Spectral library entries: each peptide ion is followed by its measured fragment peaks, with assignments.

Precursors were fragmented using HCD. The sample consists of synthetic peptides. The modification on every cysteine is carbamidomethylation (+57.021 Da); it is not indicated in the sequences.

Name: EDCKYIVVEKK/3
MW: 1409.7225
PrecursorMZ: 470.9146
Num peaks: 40
129.10 100 y1-18
130.09 8 y1-17
133.04 8 imm(C(cam))
136.08 36 imm(Y)
147.11 14 y1
171.15 9 internal VV-28
181.06 4
199.07 5
199.14 8 internal VV
201.12 4 internal VE-28
227.07 6 b2-18
229.12 5 internal VE
240.13 40 internal EK-18
247.14 5
249.16 5
257.20 9 y2-18
258.14 9 internal EK
271.12 4
272.10 4
275.21 43 y2
289.13 15 internal CK
325.63 4
386.24 23 y3-18
387.10 17 b3-18
404.25 19 y3
405.11 4 b3
452.20 5
497.18 5
503.32 41 y4
515.19 13 b4-18
533.20 4 b4
587.25 4
602.39 27 y5
650.26 11
660.24 19
678.25 49 b5-18
696.27 12 b5
763.34 5
791.34 8 b6-18
809.35 4 b6
Confidence in the match: 99%

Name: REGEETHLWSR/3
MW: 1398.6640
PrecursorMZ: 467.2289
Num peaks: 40
110.07 100 imm(H)
120.08 15
129.10 14
131.08 16
136.08 9
143.12 7
147.11 12
159.08 25
173.13 10
175.12 23 y1
201.09 10
201.12 8
223.16 9 internal HL-28
228.10 8 b4-17(2+)
245.12 8 y2-17
246.11 9
251.15 16 internal HL
258.14 12
262.15 14 y2
276.16 12
349.69 14 y5(2+)
375.22 14
406.19 13
420.18 10 b7(2+)
444.22 11 a4
448.23 62 y3
472.21 25 b4
504.27 10
561.31 74 y4
573.26 22 a5
575.30 35
601.26 37 b5
658.28 17
674.31 30 a6
684.29 23 b6-18
688.39 11
698.37 14 y5
702.31 40 b6
775.42 14
832.44 12
Confidence in the match: 99%

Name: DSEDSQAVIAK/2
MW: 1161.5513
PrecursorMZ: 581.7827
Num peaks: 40
110.07 28
120.08 24
136.07 23
147.11 32 y1
175.07 31 a2
175.12 16
177.10 46
185.06 17 b2-18
203.06 32 b2
215.14 25
218.15 66 y2
225.10 23
314.10 50 b3-18
331.23 56 y3
332.11 18 b3
430.30 26 y4
444.25 17
447.13 19 b4
500.75 23
501.34 29 y5
549.77 16
555.25 16
567.29 15
572.24 23
572.76 21
573.27 25 precursor-17(2+)
616.30 18
632.32 18
685.38 15
716.44 61
733.25 16 b7
818.43 15
831.45 100 y8
874.47 18
887.48 15
903.43 31
940.45 19
957.45 24
960.50 32 y9
961.48 22
Confidence in the match: 99%